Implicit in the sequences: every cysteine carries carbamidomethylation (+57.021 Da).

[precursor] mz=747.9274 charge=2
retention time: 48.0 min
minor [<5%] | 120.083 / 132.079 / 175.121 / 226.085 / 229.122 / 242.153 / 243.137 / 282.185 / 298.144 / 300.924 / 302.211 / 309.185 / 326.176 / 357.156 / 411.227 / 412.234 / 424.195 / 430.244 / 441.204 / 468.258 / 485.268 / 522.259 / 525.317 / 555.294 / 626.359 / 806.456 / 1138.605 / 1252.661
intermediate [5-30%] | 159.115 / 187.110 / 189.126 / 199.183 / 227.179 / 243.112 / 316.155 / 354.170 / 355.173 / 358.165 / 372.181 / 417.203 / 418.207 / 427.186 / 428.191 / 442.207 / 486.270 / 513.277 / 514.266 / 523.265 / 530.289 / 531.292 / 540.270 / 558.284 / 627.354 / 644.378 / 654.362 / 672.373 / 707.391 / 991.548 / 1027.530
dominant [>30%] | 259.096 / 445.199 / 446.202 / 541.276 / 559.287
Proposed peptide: LILQPNIGEENVR [fairly confident, 90%]
Mods: none
Monoisotopic mass: 1493.8202 Da
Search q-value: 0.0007
Protein: tRNA (Adenine(22)-N(1))-methyltransferase TrmK (RAK27_04770, A0AAW9JZA4)
Observed mass: 1493.840 Da
Residues the ladder does not order: L3-Q4, P5-V12
Matched peaks: {"1027.53": "y9", "514.27": "y9^2+", "227.18": "b2", "199.18": "a2", "175.12": "y1"}

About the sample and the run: Recorded for this sample: material: bacterial cells; medium: meat simulation medium; time: exponential growth phase. For digestion, trypsin was used. Mass spectrometer: Q Exactive HF-X. Fragmentation method: HCD.